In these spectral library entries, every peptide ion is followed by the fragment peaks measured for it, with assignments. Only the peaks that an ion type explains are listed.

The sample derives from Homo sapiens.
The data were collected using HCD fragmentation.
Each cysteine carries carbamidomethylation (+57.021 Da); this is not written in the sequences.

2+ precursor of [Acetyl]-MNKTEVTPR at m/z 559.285
146.064	10	a(1)
173.128	3	int(VT-CO)
174.058	11	b(1)
175.119	7	y(1)
183.113	1	int(VT-H2O)
201.123	6	int(VT)
229.117	1	int(EV)
243.146	18	int(NK)
255.145	8	y(2)-NH3
272.172	12	y(2)
288.100	4	b(2)
373.219	13	y(3)
399.168	4	b(3)-NH3
407.229	1	y(7)-NH3 2+
415.741	11	y(7) 2+
416.192	1	b(3)
463.758	2	y(8)-H2O 2+
464.247	7	y(8)-NH3 2+
472.287	21	y(4)
472.763	13	y(8) 2+
499.232	4	b(4)-H2O
517.244	5	b(4)
550.282	14	prec-H2O 2+
550.777	30	prec-NH3 2+
583.326	1	y(5)-H2O
601.332	43	y(5)
646.286	1	b(5)
684.367	9	y(6)-H2O
685.358	2	y(6)-NH3
702.378	100	y(6)
828.397	2	b(7)-H2O
830.475	16	y(7)
944.515	13	y(8)
Confidence: 90%

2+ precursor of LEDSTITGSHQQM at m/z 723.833
110.072	5	immonium H
150.059	6	y(1)
203.067	5	int(DS)
215.140	85	a(2)
225.100	3	int(SH)
227.067	3	int(ED-H2O)
243.135	62	b(2)
245.078	6	int(ED)
257.126	3	int(QQ)
260.108	7	y(2)-H2O
261.092	3	y(2)-NH3
266.126	9	int(HQ)
282.121	4	int(GSH)
286.105	15	int(DST-H2O)
304.114	5	int(DST)
314.099	8	int(EDS-H2O)
332.109	5	int(EDS)
353.159	3	int(SHQ)
358.162	38	b(3)
383.168	9	int(TGSH)
388.166	10	y(3)-H2O
389.152	5	y(3)-NH3
394.186	3	int(HQQ)
406.177	7	y(3)
410.180	10	int(GSHQ)
417.198	6	a(4)
433.159	3	int(EDST)
445.193	7	b(4)
481.219	3	int(SHQQ)
492.733	3	y(9)-H2O 2+
518.248	7	a(5)
526.213	3	y(4)-NH3
528.234	23	b(5)-H2O
543.237	25	y(4)
546.241	9	b(5)
630.271	12	y(5)
641.321	6	b(6)-H2O
649.308	3	b(12) 2+
659.326	3	b(6)
670.259	8	y(6)-NH3
687.291	43	y(6)
771.312	16	y(7)-NH3
788.338	100	y(7)
883.409	3	y(8)-H2O
884.398	7	y(8)-NH3
901.423	40	y(8)
1002.469	21	y(9)
1072.481	3	y(10)-NH3
1089.503	18	y(10)
1186.521	6	y(11)-H2O
1187.502	10	y(11)-NH3
1204.530	48	y(11)
1333.575	6	y(12)
Confidence: 99%

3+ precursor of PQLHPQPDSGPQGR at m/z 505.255
110.071	6	immonium H
175.118	4	y(1)
198.123	13	a(2)
226.119	50	b(2)
229.130	4	y(4) 2+
232.139	3	y(2)
287.159	6	b(5) 2+
339.201	20	b(3)
351.191	28	b(6) 2+
407.199	42	y(8) 2+
448.265	19	a(4)
457.243	14	y(4)
458.254	4	b(4)-H2O
459.240	4	b(4)-NH3
476.261	34	b(4)
514.271	13	y(5)
519.750	5	y(10) 2+
520.259	4	b(10)-H2O 2+
573.324	4	b(5)
601.305	50	y(6)
700.348	7	y(13)-NH3 2+
701.370	12	b(6)
716.333	15	y(7)
795.380	4	y(8)-H2O
796.356	5	y(8)-NH3
813.383	100	y(8)
924.413	4	y(9)-NH3
1038.495	6	y(10)
1039.488	7	b(10)-H2O
Confidence: 99%

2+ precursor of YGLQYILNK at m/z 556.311
101.071	12	immonium Q
129.102	35	y(1)-H2O
130.086	9	y(1)-NH3
136.076	100	immonium Y
143.118	8	int(GL-CO)
147.113	16	y(1)
171.113	5	int(GL)
193.097	8	a(2)
199.180	4	int(IL-CO)
214.155	3	int(LQ-CO)
221.092	26	b(2)
227.175	3	int(IL)
228.134	3	int(LN)
242.150	10	int(LQ)
244.129	8	y(2)-NH3
249.159	4	int(YI-CO)
261.156	24	y(2)
277.154	7	int(YI)
292.129	6	int(QY)
299.172	7	int(GLQ)
334.176	7	b(3)
357.213	4	y(3)-NH3
374.240	21	y(3)
381.215	5	y(6)-NH3 2+
405.213	10	int(LQY)
445.206	1	b(4)-NH3
462.237	7	b(4)
487.323	11	y(4)
518.295	4	int(LQYI)
650.388	18	y(5)
761.422	10	y(6)-NH3
778.440	9	y(6)
891.524	4	y(7)
948.550	11	y(8)
Confidence: 99%

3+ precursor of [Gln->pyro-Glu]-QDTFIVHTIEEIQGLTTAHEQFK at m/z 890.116
185.164	8	int(IV-CO)
186.087	11	int(QG)
187.144	5	int(TI-CO)
197.128	8	int(TI-H2O)
213.159	5	int(IV)
215.139	10	int(TI)
237.134	6	int(VH)
239.114	5	int(HT)
242.149	11	int(IQ)
259.091	11	int(EE)
294.180	14	y(2)
299.171	7	int(IQG)
328.114	5	b(3)
344.674	5	y(5) 2+
422.240	10	y(3)
430.717	7	y(7) 2+
447.186	20	a(4)
457.169	9	b(4)-H2O
475.182	43	b(4)
481.239	17	y(8) 2+
537.780	7	y(9) 2+
551.282	17	y(4)
560.271	13	a(5)
566.295	13	y(10) 2+
588.266	27	b(5)
621.320	6	y(11)-H2O 2+
621.813	16	y(11)-NH3 2+
630.320	10	y(11) 2+
670.337	7	y(5)-H2O
687.339	14	b(6)
688.341	36	y(5)
759.377	29	y(6)
797.885	13	b(14) 2+
824.388	16	b(7)
860.423	35	y(7)
872.446	5	y(15) 2+
907.431	7	b(8)-H2O
922.968	8	y(16) 2+
925.442	23	b(8)
943.460	6	y(8)-H2O
961.473	75	y(8)
991.505	20	y(17) 2+
1020.512	16	b(9)-H2O
1038.522	27	b(9)
1041.036	9	y(18) 2+
1041.540	14	y(18) 2+ iso1
1074.556	22	y(9)
1131.578	90	y(10)
1167.567	48	b(10)
1188.081	7	b(21) 2+
1241.638	7	y(11)-H2O
1242.615	34	y(11)-NH3
1259.635	24	y(11)
1278.599	7	b(11)-H2O
1279.592	8	b(11)-NH3
1296.610	100	b(11)
1372.727	8	y(12)
1381.703	7	a(12)
1391.688	7	b(12)-H2O
1409.695	38	b(12)
1537.747	12	b(13)
1594.774	24	b(14)
1707.863	6	b(15)
Confidence: 99%

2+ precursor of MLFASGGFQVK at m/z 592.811
120.081	40	immonium F
129.102	3	y(1)-H2O
130.086	5	y(1)-NH3
147.113	7	y(1)
191.118	9	int(FA-CO)
217.137	100	a(2)
219.113	9	int(FA)
228.134	1	int(QV)
233.165	5	int(LF-CO)
245.132	37	b(2)
246.181	5	y(2)
261.159	5	int(LF)
262.117	1	int(GGF)
276.133	1	int(FQ)
332.198	2	int(LFA)
333.156	1	int(GFQ)
349.150	2	int(SGGF)
357.211	3	y(3)-NH3
374.240	5	y(3)
388.207	1	y(8)-H2O 2+
390.176	3	int(GGFQ)
392.201	13	b(3)
463.234	2	b(4)
521.308	3	y(4)
578.332	6	y(5)
635.351	19	y(6)
722.384	53	y(7)
793.421	45	y(8)
940.489	61	y(9)
1053.565	5	y(10)
Confidence: 99%